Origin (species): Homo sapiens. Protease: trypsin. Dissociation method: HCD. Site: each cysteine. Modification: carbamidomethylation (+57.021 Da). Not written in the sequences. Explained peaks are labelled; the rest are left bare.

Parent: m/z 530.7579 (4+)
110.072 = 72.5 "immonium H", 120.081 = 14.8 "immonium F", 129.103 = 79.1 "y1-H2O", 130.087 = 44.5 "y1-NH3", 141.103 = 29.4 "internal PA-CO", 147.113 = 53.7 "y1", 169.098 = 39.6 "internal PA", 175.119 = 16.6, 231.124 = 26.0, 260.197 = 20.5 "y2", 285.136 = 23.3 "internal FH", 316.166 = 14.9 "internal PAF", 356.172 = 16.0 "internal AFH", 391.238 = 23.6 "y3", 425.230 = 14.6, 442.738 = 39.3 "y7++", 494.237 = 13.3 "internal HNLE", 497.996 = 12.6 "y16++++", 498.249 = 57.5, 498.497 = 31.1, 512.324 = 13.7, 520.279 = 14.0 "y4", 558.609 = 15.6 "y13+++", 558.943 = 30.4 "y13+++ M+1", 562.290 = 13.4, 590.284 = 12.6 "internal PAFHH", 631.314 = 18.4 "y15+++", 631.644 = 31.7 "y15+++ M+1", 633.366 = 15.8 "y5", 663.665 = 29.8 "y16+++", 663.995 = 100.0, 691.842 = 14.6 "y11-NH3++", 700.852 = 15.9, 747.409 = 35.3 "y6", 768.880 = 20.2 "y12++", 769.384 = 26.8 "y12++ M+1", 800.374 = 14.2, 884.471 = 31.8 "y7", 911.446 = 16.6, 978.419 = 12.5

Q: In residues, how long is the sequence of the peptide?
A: Residue count: 17.

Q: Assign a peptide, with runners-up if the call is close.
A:
- MPAFHHEEEKHNLEMLK (confidence 99%)